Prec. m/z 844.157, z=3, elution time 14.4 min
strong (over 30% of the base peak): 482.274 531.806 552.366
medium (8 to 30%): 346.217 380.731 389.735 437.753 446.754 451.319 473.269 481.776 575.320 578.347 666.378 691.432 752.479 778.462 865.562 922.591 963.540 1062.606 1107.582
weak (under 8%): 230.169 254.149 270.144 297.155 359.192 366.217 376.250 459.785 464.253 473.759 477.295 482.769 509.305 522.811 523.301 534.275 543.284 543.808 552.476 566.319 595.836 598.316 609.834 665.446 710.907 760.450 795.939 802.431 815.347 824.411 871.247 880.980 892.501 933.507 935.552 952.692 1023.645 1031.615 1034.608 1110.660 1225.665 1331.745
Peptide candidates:
1. [+304.2071]-ATTLSNAVSSLASTGLSLTK[+304.2071] - near certain, 99%
Bonds covered: 16 of 19
Protein match: Phosphatidylinositol-binding clathrin assembly protein (PICALM, Q13492)
Protein positions: 299-318
Species: Homo sapiens
Peaks accounted for:
mz,ion
359.192,int SSLA
376.250,b1
451.319,y1
477.295,b2
552.366,y2
578.347,b3
665.446,y3
691.432,b4
752.479,y4
760.450,b5-H2O
778.462,b5
865.562,y5
892.501,b6
922.591,y6
963.540,b7
1023.645,y7
1034.608,a8
1062.606,b8
1110.660,y8
1331.745,b11-H2O

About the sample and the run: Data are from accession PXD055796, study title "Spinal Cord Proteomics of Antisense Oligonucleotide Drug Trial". Taxonomy: Homo sapiens. Recorded for this sample: run type: fraction series; material: spinal cord tissue; extract: high-pH reversed-phase peptide fraction; fraction: 43. The digestion used trypsin. Acquisition details: instrument Orbitrap Astral, fragmentation HCD.